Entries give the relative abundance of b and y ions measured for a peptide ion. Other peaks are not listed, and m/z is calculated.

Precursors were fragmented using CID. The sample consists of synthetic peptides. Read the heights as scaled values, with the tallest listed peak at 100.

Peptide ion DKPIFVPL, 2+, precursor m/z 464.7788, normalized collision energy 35
132.102 : 1 (y1)
229.155 : 83 (y2)
244.129 : 5 (b2)
301.171 : 1 (b5++)
328.223 : 11 (y3)
341.182 : 1 (b3)
399.231 : 23 (b7++)
407.265 : 7 (y7++)
454.266 : 5 (b4)
475.292 : 3 (y4)
588.376 : 4 (y5)
601.334 : 10 (b5)
685.428 : 15 (y6)
700.403 : 100 (b6)
797.456 : 6 (b7)
813.523 : 1 (y7)

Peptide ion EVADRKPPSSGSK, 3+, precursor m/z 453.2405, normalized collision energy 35
147.113 : 1 (y1)
229.118 : 1 (b2)
233.119 : 1 (y5++)
234.145 : 2 (y2)
286.145 : 1 (b5++)
291.166 : 1 (y3)
300.155 : 1 (b3)
330.172 : 15 (y7++)
350.193 : 1 (b6++)
378.198 : 1 (y4)
394.219 : 3 (y8++)
398.719 : 2 (b7++)
415.182 : 5 (b4)
447.246 : 100 (b8++)
465.230 : 1 (y5)
472.270 : 15 (y9++)
529.783 : 1 (y10++)
562.283 : 7 (y6)
571.283 : 7 (b5)
606.304 : 5 (b12++)
614.836 : 6 (y12++)
659.336 : 4 (y7)
699.378 : 3 (b6)
787.431 : 1 (y8)
796.431 : 1 (b7)
893.484 : 1 (b8)
1228.664 : 1 (y12)

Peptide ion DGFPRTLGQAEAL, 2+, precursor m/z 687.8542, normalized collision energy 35
203.139 : 3 (y2)
320.124 : 7 (b3)
332.182 : 3 (y3)
394.208 : 1 (b7++)
403.219 : 6 (y4)
417.177 : 1 (b4)
486.749 : 4 (b9++)
522.267 : 14 (b10++)
528.296 : 45 (y10++)
531.277 : 3 (y5)
573.278 : 9 (b5)
586.788 : 67 (b11++)
588.299 : 11 (y6)
601.830 : 6 (y11++)
622.307 : 100 (b12++)
630.341 : 6 (y12++)
674.326 : 3 (b6)
701.383 : 2 (y7)
787.410 : 20 (b7)
802.430 : 2 (y8)
844.431 : 5 (b8)
958.532 : 2 (y9)
972.490 : 31 (b9)
1043.527 : 16 (b10)
1055.584 : 18 (y10)
1172.569 : 22 (b11)
1202.653 : 1 (y11)
1243.607 : 2 (b12)
1259.674 : 1 (y12)

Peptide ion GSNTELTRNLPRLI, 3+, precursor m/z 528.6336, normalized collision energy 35
201.147 : 2 (y3++)
245.186 : 2 (y2)
249.674 : 4 (y4++)
259.104 : 1 (b3)
306.216 : 1 (y5++)
360.151 : 3 (b4)
363.237 : 1 (y6++)
401.287 : 5 (y3)
430.217 : 10 (b8++)
441.288 : 6 (y7++)
487.239 : 8 (b9++)
489.194 : 5 (b5)
491.811 : 17 (y8++)
498.340 : 100 (y4)
543.781 : 43 (b10++)
548.353 : 18 (y9++)
592.307 : 1 (b11++)
602.278 : 2 (b6)
611.424 : 3 (y5)
612.875 : 18 (y10++)
663.399 : 16 (y11++)
670.357 : 2 (b12++)
703.326 : 3 (b7)
720.420 : 17 (y12++)
725.467 : 9 (y6)
726.900 : 10 (b13++)
859.427 : 2 (b8)
881.568 : 1 (y7)
973.470 : 3 (b9)
982.616 : 1 (y8)
1086.554 : 2 (b10)

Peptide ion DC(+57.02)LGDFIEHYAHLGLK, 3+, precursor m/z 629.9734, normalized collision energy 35
260.197 : 1 (y2)
276.065 : 22 (b2)
284.184 : 1 (y5++)
317.218 : 1 (y3)
319.703 : 1 (y6++)
389.149 : 6 (b3)
401.235 : 1 (y7++)
430.302 : 1 (y4)
446.170 : 1 (b4)
469.764 : 2 (y8++)
534.285 : 3 (y9++)
544.229 : 1 (b9++)
561.197 : 2 (b5)
567.361 : 1 (y5)
590.827 : 3 (y10++)
638.398 : 1 (y6)
661.280 : 1 (b11++)
664.362 : 14 (y11++)
708.266 : 1 (b6)
721.875 : 16 (y12++)
750.386 : 100 (y13++)
786.351 : 1 (b13++)
801.462 : 1 (y7)
806.928 : 94 (y14++)
814.862 : 1 (b14++)
821.350 : 1 (b7)
886.943 : 1 (y15++)
938.521 : 1 (y8)
950.392 : 1 (b8)
1067.563 : 1 (y9)
1087.451 : 1 (b9)
1180.647 : 1 (y10)
1250.515 : 1 (b10)
1321.552 : 1 (b11)

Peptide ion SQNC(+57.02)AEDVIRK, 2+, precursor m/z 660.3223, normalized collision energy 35
216.098 : 17 (b2)
303.214 : 26 (y2)
330.141 : 5 (b3)
416.298 : 23 (y3)
490.171 : 14 (b4)
495.755 : 9 (y8++)
515.366 : 80 (y4)
552.777 : 100 (y9++)
561.209 : 8 (b5)
587.269 : 13 (b10++)
616.806 : 12 (y10++)
630.393 : 58 (y5)
690.251 : 9 (b6)
759.436 : 36 (y6)
805.278 : 29 (b7)
830.473 : 57 (y7)
904.346 : 6 (b8)
990.504 : 36 (y8)
1017.431 : 7 (b9)
1104.547 : 61 (y9)
1173.532 : 20 (b10)
1232.605 : 1 (y10)

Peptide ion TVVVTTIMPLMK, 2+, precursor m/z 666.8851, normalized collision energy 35
201.123 : 8 (b2)
278.153 : 3 (y2)
300.192 : 17 (b3)
391.237 : 1 (y3)
399.260 : 16 (b4)
417.235 : 2 (y7++)
467.759 : 2 (y8++)
488.290 : 100 (y4)
500.308 : 10 (b5)
517.293 : 2 (y9++)
566.827 : 17 (y10++)
601.356 : 13 (b6)
616.361 : 2 (y11++)
619.331 : 81 (y5)
714.440 : 18 (b7)
732.415 : 38 (y6)
833.462 : 30 (y7)
845.480 : 34 (b8)
934.510 : 52 (y8)
942.533 : 1 (b9)
1033.578 : 29 (y9)
1055.617 : 1 (b10)
1132.647 : 31 (y10)
1186.657 : 8 (b11)
1231.715 : 1 (y11)

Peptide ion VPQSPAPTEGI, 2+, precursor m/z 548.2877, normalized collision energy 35
189.123 : 29 (y2)
197.128 : 1 (b2)
318.166 : 10 (y3)
325.187 : 1 (b3)
412.219 : 2 (b4)
419.214 : 5 (y4)
509.272 : 41 (b5)
516.266 : 100 (y5)
580.309 : 28 (b6)
587.304 : 33 (y6)
677.362 : 2 (b7)
684.356 : 1 (y7)
771.388 : 1 (y8)
778.409 : 8 (b8)
899.447 : 1 (y9)
907.452 : 23 (b9)
964.473 : 12 (b10)
996.500 : 1 (y10)

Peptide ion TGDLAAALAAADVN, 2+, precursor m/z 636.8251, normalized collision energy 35
232.129 : 5 (y2)
274.103 : 2 (b3)
347.156 : 16 (y3)
387.187 : 2 (b4)
418.193 : 22 (y4)
458.225 : 10 (b5)
489.230 : 61 (y5)
529.262 : 20 (b6)
560.267 : 100 (y6)
600.299 : 36 (b7)
673.352 : 46 (y7)
713.383 : 93 (b8)
744.389 : 28 (y8)
784.420 : 75 (b9)
815.426 : 16 (y9)
855.457 : 38 (b10)
886.463 : 6 (y10)
926.494 : 55 (b11)
999.547 : 1 (y11)
1041.521 : 19 (b12)
1140.589 : 61 (b13)
1171.595 : 1 (y13)